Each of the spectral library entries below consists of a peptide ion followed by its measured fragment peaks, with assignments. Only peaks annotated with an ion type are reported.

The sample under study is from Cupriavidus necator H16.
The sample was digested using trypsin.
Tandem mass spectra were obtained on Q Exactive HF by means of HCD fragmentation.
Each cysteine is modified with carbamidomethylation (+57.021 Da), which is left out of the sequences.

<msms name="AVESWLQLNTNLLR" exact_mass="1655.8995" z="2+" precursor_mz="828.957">
<peak_list>
  <pt mz="143.118" intensity="45" annotation="a2+"/>
  <pt mz="159.092" intensity="15" annotation="imm(W)"/>
  <pt mz="171.113" intensity="44" annotation="b2+"/>
  <pt mz="175.119" intensity="19" annotation="y1+"/>
  <pt mz="242.150" intensity="6" annotation="internal-LQ"/>
  <pt mz="274.119" intensity="13" annotation="internal-SW"/>
  <pt mz="288.203" intensity="10" annotation="y2+"/>
  <pt mz="300.154" intensity="14" annotation="b3+"/>
  <pt mz="369.175" intensity="13" annotation="b4-H2O+"/>
  <pt mz="385.151" intensity="14" annotation="internal-ESW-H2O"/>
  <pt mz="387.184" intensity="11" annotation="b4+"/>
  <pt mz="401.287" intensity="6" annotation="y3+"/>
  <pt mz="403.161" intensity="8" annotation="internal-ESW"/>
  <pt mz="515.330" intensity="8" annotation="y4+"/>
  <pt mz="545.272" intensity="12" annotation="a5+"/>
  <pt mz="555.256" intensity="16" annotation="b5-H2O+"/>
  <pt mz="573.268" intensity="6" annotation="b5+"/>
  <pt mz="616.379" intensity="13" annotation="y5+"/>
  <pt mz="668.340" intensity="6" annotation="b6-H2O+"/>
  <pt mz="686.350" intensity="5" annotation="b6+"/>
  <pt mz="713.393" intensity="5" annotation="y6-NH3+"/>
  <pt mz="730.421" intensity="44" annotation="y6+"/>
  <pt mz="826.479" intensity="5" annotation="y7-NH3+"/>
  <pt mz="843.505" intensity="59" annotation="y7+"/>
  <pt mz="954.541" intensity="15" annotation="y8-NH3+"/>
  <pt mz="971.563" intensity="100" annotation="y8+"/>
  <pt mz="1067.625" intensity="8" annotation="y9-NH3+"/>
  <pt mz="1084.647" intensity="85" annotation="y9+"/>
  <pt mz="1270.727" intensity="25" annotation="y10+"/>
  <pt mz="1357.761" intensity="23" annotation="y11+"/>
  <pt mz="1486.798" intensity="13" annotation="y12+"/>
</peak_list>
</msms>
Match probability: 0.99

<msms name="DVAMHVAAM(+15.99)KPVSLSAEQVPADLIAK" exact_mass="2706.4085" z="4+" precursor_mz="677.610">
<peak_list>
  <pt mz="187.108" intensity="7" annotation="a2+"/>
  <pt mz="201.087" intensity="6" annotation="internal-AE"/>
  <pt mz="215.103" intensity="4" annotation="b2+"/>
  <pt mz="218.150" intensity="3" annotation="y2+"/>
  <pt mz="240.098" intensity="5" annotation="internal-EQ-H2O"/>
  <pt mz="258.109" intensity="4" annotation="internal-EQ"/>
  <pt mz="284.124" intensity="10" annotation="internal-PAD"/>
  <pt mz="286.140" intensity="4" annotation="b3+"/>
  <pt mz="331.234" intensity="4" annotation="y3+"/>
  <pt mz="364.221" intensity="33" annotation="y7++"/>
  <pt mz="397.208" intensity="16" annotation="internal-PADL"/>
  <pt mz="444.318" intensity="4" annotation="y4+"/>
  <pt mz="510.292" intensity="10" annotation="internal-PADLI"/>
  <pt mz="554.240" intensity="6" annotation="b5+"/>
  <pt mz="559.346" intensity="4" annotation="y5+"/>
  <pt mz="581.328" intensity="5" annotation="internal-PADLIA"/>
  <pt mz="630.382" intensity="7" annotation="y6+"/>
  <pt mz="653.307" intensity="10" annotation="b6+"/>
  <pt mz="724.344" intensity="9" annotation="b7+"/>
  <pt mz="725.359" intensity="4" annotation="b14-NH3++"/>
  <pt mz="727.435" intensity="100" annotation="y7+"/>
  <pt mz="733.879" intensity="5" annotation="b14++"/>
  <pt mz="768.389" intensity="7" annotation="b15-H2O++"/>
  <pt mz="777.394" intensity="6" annotation="b15++"/>
  <pt mz="795.383" intensity="7" annotation="b8+"/>
  <pt mz="803.907" intensity="5" annotation="b16-H2O++"/>
  <pt mz="812.914" intensity="10" annotation="b16++"/>
  <pt mz="826.503" intensity="10" annotation="y8+"/>
  <pt mz="877.434" intensity="14" annotation="b17++"/>
  <pt mz="932.459" intensity="3" annotation="b18-H2O++"/>
  <pt mz="932.958" intensity="4" annotation="b18-NH3++"/>
  <pt mz="941.463" intensity="16" annotation="b18++"/>
  <pt mz="942.425" intensity="8" annotation="b9+"/>
  <pt mz="1070.514" intensity="3" annotation="b10+"/>
</peak_list>
</msms>
Match probability: 0.99